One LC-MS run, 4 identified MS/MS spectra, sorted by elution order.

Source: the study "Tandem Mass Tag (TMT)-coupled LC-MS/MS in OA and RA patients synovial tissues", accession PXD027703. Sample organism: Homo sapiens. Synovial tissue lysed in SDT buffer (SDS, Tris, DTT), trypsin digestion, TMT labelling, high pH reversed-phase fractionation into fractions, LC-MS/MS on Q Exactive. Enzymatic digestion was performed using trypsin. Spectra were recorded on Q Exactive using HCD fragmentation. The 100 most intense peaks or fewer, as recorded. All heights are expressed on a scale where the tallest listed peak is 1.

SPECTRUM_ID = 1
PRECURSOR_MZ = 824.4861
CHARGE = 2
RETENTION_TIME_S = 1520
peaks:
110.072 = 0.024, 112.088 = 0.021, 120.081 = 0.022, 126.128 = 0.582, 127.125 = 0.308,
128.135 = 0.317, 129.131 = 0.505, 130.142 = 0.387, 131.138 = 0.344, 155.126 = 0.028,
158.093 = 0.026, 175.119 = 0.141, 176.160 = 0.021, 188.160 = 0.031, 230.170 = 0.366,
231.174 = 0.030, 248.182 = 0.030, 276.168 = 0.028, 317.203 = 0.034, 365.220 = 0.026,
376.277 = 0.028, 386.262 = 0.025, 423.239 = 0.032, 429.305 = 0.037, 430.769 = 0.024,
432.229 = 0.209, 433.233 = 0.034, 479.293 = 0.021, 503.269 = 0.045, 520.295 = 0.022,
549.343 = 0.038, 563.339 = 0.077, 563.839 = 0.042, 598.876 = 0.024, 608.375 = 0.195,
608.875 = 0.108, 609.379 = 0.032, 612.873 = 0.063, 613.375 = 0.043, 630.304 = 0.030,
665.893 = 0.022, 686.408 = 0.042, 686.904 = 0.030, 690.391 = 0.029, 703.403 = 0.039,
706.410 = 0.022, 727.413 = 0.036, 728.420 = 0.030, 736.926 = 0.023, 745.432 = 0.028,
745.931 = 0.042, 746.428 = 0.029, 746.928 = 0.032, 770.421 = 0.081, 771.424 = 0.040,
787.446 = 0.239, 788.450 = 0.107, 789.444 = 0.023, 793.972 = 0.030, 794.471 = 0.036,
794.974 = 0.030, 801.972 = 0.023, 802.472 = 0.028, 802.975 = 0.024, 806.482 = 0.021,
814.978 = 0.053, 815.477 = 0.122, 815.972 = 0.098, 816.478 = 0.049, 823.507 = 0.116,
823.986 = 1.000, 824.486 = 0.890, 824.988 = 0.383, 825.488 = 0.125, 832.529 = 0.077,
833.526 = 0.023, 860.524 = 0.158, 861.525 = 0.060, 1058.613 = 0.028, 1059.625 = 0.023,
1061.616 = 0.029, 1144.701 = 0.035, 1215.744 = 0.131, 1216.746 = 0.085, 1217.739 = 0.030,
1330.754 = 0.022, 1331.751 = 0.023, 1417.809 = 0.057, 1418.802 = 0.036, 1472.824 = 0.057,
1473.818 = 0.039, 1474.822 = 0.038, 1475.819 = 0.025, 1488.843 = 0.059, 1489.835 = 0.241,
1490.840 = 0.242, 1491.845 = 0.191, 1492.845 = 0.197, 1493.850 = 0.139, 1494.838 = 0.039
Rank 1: [+229.1629]-SDAK[+229.1629]PPAVFTR picked at isotope +1
Assignment confidence: firm
Modified residues: a TMT 6/10/11-plex tag on the N-terminus and a TMT 6/10/11-plex tag on K4
Fragment matches: y1 +R = 175.119 | y2 +T = 276.168 | y3 +F = 423.239 | y6 +PAV = 690.391 | y7 +P = 787.446 | y8 +K[+229.1629] = 1144.701 | y9 +A = 1215.744 | y9²⁺ = 608.375 | y10 +D = 1330.754 | y10²⁺ = 665.893 | b1 +[+229.1629]-S = 317.203 | b2 +D = 432.229 | b3 +A = 503.269 | b4 +K[+229.1629] = 860.524 | b5²⁺ +P = 479.293 | b7²⁺ +PA = 563.339 | b8²⁺ +V = 612.873 | b9²⁺ +F = 686.408 | b10²⁺ +T = 736.926 | y1-NH3 = 158.093 | y7-NH3 = 770.421 | a4 = 832.529 | precursor-H2O²⁺ = 814.978 | precursor-NH3²⁺ = 815.477 | precursor²⁺ = 823.986 | internal PPAV = 365.220 | internal AK[+229.1629] = 429.305 | imm(R-NH3) = 112.088 | imm(F) = 120.081 | tag ion = 230.170 | reporter ion = 126.128 | reporter ion = 127.125 | reporter ion = 128.135 | reporter ion = 129.131 | reporter ion = 130.142 | reporter ion = 131.138 | tag ion+i = 231.174 | b2+i = 433.233 | b7²⁺+i = 563.839 | y9²⁺+i = 608.875 | y9²⁺+2i = 609.379 | b8²⁺+i = 613.375 | b9²⁺+i = 686.904 | y7-NH3+i = 771.424 | y7+i = 788.450 | precursor-NH3²⁺+i = 815.972 | precursor-NH3²⁺+2i = 816.478 | precursor²⁺+i = 824.486 | precursor²⁺+2i = 824.988 | precursor²⁺+3i = 825.488 | a4+i = 833.526 | b4+i = 861.525 | y9+i = 1216.746 | y9+2i = 1217.739 | y10+i = 1331.751

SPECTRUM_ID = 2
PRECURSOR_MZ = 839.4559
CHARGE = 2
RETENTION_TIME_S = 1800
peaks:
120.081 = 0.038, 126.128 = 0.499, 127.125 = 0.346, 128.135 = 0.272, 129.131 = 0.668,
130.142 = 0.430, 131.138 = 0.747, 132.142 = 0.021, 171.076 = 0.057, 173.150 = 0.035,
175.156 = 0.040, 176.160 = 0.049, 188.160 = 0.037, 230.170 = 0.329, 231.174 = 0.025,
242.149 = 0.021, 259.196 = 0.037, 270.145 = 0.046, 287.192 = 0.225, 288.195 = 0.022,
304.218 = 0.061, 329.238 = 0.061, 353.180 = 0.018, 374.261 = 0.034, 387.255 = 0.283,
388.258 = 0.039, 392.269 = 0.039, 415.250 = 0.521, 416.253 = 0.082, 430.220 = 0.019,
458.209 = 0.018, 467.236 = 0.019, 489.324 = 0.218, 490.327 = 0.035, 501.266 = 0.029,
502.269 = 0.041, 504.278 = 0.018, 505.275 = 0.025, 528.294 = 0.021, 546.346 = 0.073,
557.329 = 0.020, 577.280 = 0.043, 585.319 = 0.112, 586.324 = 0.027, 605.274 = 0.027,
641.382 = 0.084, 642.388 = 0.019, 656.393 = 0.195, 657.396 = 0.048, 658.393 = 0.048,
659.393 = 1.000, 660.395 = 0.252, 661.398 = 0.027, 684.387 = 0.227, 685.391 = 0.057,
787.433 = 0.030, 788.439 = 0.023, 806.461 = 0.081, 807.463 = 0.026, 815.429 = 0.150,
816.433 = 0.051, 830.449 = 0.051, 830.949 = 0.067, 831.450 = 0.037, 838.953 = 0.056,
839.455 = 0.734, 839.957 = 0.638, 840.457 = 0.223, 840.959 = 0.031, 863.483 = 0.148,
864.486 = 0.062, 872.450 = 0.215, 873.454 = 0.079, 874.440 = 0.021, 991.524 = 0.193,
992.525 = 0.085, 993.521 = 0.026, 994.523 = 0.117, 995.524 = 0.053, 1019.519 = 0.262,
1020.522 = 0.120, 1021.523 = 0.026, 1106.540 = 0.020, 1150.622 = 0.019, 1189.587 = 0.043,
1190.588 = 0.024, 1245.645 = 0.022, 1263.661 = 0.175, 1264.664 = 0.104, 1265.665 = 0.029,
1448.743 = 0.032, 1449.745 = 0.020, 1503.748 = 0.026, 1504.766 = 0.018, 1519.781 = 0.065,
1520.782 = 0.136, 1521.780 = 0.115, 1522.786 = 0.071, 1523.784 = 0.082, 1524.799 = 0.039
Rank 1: [+229.1629]-GQP[+15.9949]GVMGFP[+15.9949]GP[+15.9949]K[+229.1629]
Assignment confidence: good
Modified residues: a TMT 6/10/11-plex tag on the N-terminus, oxidation on P3, oxidation on P9, oxidation on P11 and a TMT 6/10/11-plex tag on K12
Fragment matches: y2 +P[+15.9949]K[+229.1629] = 489.324 | y3 +G = 546.346 | y4 +P[+15.9949] = 659.393 | y5 +F = 806.461 | y6 +G = 863.483 | y7 +M = 994.523 | y9 +GV = 1150.622 | y10 +P[+15.9949] = 1263.661 | b1 +[+229.1629]-G = 287.192 | b2 +Q = 415.250 | b3 +P[+15.9949] = 528.294 | b4 +G = 585.319 | b5 +V = 684.387 | b6 +M = 815.429 | b7 +G = 872.450 | b8 +F = 1019.519 | b10 +P[+15.9949]G = 1189.587 | y4-H2O = 641.382 | a1 = 259.196 | a2 = 387.255 | a5 = 656.393 | a6 = 787.433 | a8 = 991.524 | precursor-H2O²⁺ = 830.449 | precursor-NH3²⁺ = 830.949 | precursor²⁺ = 839.455 | internal P[+15.9949]G = 171.076 | internal P[+15.9949]GV = 270.145 | internal P[+15.9949]GVMG = 458.209 | internal P[+15.9949]GVMGF = 605.274 | imm(F) = 120.081 | tag ion = 230.170 | reporter ion = 126.128 | reporter ion = 127.125 | reporter ion = 128.135 | reporter ion = 129.131 | reporter ion = 130.142 | reporter ion = 131.138 | reporter ion+i = 132.142 | tag ion+i = 231.174 | b1+i = 288.195 | a2+i = 388.258 | b2+i = 416.253 | y2+i = 490.327 | b4+i = 586.324 | y4-H2O+i = 642.388 | a5+i = 657.396 | y4+i = 660.395 | y4+2i = 661.398 | b5+i = 685.391 | a6+i = 788.439 | y5+i = 807.463 | b6+i = 816.433 | precursor-NH3²⁺+i = 831.450 | precursor²⁺+i = 839.957 | precursor²⁺+2i = 840.457 | precursor²⁺+3i = 840.959 | y6+i = 864.486 | b7+i = 873.454 | a8+i = 992.525 | a8+2i = 993.521 | y7+i = 995.524 | b8+i = 1020.522 | b8+2i = 1021.523 | b10+i = 1190.588 | y10+i = 1264.664 | y10+2i = 1265.665

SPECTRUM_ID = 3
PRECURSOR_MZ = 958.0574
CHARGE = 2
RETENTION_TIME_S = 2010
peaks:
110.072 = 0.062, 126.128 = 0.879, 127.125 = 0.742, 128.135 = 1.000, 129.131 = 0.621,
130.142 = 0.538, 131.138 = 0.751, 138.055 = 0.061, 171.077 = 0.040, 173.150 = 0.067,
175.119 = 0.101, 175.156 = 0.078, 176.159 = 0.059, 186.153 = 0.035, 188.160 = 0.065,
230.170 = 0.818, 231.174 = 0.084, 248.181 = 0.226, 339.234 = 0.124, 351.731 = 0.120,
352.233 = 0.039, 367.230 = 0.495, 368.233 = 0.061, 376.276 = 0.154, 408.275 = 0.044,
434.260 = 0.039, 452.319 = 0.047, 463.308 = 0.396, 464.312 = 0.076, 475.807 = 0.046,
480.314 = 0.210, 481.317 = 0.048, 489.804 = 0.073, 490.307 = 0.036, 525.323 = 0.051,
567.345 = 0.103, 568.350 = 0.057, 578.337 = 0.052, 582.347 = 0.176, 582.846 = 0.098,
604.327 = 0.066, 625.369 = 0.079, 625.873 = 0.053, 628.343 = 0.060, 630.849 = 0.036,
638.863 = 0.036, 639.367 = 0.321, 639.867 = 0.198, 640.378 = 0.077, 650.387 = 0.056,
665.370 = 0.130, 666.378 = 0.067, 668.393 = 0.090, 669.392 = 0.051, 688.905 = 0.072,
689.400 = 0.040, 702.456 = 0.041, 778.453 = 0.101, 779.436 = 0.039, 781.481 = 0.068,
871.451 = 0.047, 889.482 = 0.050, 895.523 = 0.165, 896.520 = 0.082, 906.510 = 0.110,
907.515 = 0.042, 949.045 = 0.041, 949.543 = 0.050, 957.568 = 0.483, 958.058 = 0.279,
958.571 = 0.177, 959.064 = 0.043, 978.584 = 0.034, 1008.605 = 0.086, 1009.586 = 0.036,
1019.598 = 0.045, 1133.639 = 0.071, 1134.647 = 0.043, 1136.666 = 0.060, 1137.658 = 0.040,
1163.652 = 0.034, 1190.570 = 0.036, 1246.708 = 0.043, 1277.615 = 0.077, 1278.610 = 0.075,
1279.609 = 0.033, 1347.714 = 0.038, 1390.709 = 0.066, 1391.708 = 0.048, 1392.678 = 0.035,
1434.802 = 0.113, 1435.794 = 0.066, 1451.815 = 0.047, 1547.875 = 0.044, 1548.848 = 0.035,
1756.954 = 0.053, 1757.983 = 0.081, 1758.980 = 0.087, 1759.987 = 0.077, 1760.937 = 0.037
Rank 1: [+229.1629]-HISTLNIQLSDSK[+229.1629] picked at isotope +1
Assignment confidence: firm
Modified residues: a TMT 6/10/11-plex tag on the N-terminus and a TMT 6/10/11-plex tag on K13
Fragment matches: y1 +K[+229.1629] = 376.276 | y2 +S = 463.308 | y3 +D = 578.337 | y4 +S = 665.370 | y5 +L = 778.453 | y6 +Q = 906.510 | y7 +I = 1019.598 | y8 +N = 1133.639 | y11 +STL = 1434.802 | y12 +I = 1547.875 | b1 +[+229.1629]-H = 367.230 | b2 +I = 480.314 | b3 +S = 567.345 | b4 +T = 668.393 | b5 +L = 781.481 | b6 +N = 895.523 | b7 +I = 1008.605 | b8 +Q = 1136.666 | b11 +LSD = 1451.815 | y6-NH3 = 889.482 | b4-H2O = 650.387 | a1 = 339.234 | a2 = 452.319 | precursor-NH3²⁺ = 949.045 | imm(H) = 110.072 | tag ion = 230.170 | reporter ion = 126.128 | reporter ion = 127.125 | reporter ion = 128.135 | reporter ion = 129.131 | reporter ion = 130.142 | reporter ion = 131.138 | tag ion+i = 231.174 | b1+i = 368.233 | y2+i = 464.312 | b2+i = 481.317 | b3+i = 568.350 | y4+i = 666.378 | b4+i = 669.392 | b6+i = 896.520 | y6+i = 907.515 | precursor-NH3²⁺+i = 949.543 | y8+i = 1134.647 | y11+i = 1435.794

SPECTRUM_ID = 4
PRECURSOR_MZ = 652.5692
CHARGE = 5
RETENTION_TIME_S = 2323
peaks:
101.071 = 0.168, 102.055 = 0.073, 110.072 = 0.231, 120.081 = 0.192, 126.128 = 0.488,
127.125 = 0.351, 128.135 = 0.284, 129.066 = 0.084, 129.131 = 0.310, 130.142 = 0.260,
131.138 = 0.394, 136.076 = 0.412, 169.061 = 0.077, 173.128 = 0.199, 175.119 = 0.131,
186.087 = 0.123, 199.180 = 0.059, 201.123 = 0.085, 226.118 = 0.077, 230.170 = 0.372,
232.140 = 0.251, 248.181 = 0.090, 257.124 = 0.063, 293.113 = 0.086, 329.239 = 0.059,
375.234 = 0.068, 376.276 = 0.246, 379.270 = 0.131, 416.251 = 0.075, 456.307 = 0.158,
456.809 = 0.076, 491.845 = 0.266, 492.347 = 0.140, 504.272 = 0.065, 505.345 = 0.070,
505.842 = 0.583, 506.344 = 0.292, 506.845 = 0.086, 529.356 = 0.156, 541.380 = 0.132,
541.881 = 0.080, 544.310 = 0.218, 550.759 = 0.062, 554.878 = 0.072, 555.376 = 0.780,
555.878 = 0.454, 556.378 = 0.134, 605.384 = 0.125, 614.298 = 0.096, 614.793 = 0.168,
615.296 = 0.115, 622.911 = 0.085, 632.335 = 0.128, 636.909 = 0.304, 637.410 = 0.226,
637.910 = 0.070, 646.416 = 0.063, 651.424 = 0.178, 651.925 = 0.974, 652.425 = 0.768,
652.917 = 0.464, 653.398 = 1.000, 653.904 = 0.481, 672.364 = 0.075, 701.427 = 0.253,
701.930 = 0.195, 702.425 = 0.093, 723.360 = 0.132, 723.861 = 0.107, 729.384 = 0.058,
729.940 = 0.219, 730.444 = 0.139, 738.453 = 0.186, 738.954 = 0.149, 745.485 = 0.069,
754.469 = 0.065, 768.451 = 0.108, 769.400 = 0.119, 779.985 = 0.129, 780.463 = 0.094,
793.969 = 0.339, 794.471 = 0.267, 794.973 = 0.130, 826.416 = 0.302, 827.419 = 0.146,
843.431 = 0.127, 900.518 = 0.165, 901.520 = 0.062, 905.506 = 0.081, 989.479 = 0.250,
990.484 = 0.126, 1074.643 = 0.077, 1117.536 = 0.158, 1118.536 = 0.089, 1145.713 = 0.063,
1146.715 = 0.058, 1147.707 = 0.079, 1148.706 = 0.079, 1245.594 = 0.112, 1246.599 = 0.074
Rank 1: [+229.1629]-GLK[+229.1629]PGVVYEGQLISIQQYGHQEVTR picked at isotope +1
Assignment confidence: firm
Modified residues: a TMT 6/10/11-plex tag on the N-terminus and a TMT 6/10/11-plex tag on K3
Fragment matches: y1 +R = 175.119 | y3 +VT = 375.234 | y4 +E = 504.272 | y5 +Q = 632.335 | y6 +H = 769.400 | y7 +G = 826.416 | y8 +Y = 989.479 | y9 +Q = 1117.536 | y10 +Q = 1245.594 | y12²⁺ +SI = 723.360 | b3²⁺ +[+229.1629]-GLK[+229.1629] = 379.270 | b5²⁺ +PG = 456.307 | b6²⁺ +V = 505.842 | b7²⁺ +V = 555.376 | b8²⁺ +Y = 636.909 | b9²⁺ +E = 701.427 | b10²⁺ +G = 729.940 | b11²⁺ +Q = 793.969 | y9-NH3²⁺ = 550.759 | y10-H2O²⁺ = 614.298 | y10-NH3²⁺ = 614.793 | internal IS-CO = 173.128 | internal GQ = 186.087 | internal IS = 201.123 | internal QQ = 257.124 | internal YE = 293.113 | imm(Q) = 101.071 | imm(E) = 102.055 | imm(H) = 110.072 | imm(Y) = 136.076 | tag ion = 230.170 | reporter ion = 126.128 | reporter ion = 127.125 | reporter ion = 128.135 | reporter ion = 129.131 | reporter ion = 130.142 | reporter ion = 131.138 | b5²⁺+i = 456.809 | b6²⁺+i = 506.344 | b6²⁺+2i = 506.845 | b7²⁺+i = 555.878 | b7²⁺+2i = 556.378 | y10-NH3²⁺+i = 615.296 | b8²⁺+i = 637.410 | b8²⁺+2i = 637.910 | b9²⁺+i = 701.930 | b9²⁺+2i = 702.425 | y12²⁺+i = 723.861 | b10²⁺+i = 730.444 | b11²⁺+i = 794.471 | b11²⁺+2i = 794.973 | y7+i = 827.419 | y8+i = 990.484 | y9+i = 1118.536 | y10+i = 1246.599